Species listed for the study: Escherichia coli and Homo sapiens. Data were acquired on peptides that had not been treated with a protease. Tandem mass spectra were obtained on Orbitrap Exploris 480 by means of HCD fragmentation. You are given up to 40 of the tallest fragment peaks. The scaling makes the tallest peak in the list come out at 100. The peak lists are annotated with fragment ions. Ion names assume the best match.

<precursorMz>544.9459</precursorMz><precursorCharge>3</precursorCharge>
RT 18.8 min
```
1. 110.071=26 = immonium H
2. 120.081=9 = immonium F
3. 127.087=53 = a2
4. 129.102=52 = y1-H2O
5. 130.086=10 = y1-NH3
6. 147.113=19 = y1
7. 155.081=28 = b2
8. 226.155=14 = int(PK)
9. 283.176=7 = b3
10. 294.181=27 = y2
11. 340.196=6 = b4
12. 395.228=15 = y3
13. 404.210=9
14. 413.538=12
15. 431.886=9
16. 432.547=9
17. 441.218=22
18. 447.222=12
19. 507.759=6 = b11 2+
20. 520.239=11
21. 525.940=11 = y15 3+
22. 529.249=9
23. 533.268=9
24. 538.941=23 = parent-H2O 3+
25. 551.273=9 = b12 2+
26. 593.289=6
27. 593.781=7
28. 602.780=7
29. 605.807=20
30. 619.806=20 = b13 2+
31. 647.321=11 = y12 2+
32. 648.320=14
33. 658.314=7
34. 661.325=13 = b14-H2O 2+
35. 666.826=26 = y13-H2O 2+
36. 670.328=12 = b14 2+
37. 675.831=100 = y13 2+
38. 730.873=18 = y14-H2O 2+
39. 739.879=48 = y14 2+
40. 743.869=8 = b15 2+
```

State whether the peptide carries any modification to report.
The answer is no.

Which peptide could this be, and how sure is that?
GPKGFGRGGAESHTFK
Probability correct: 99%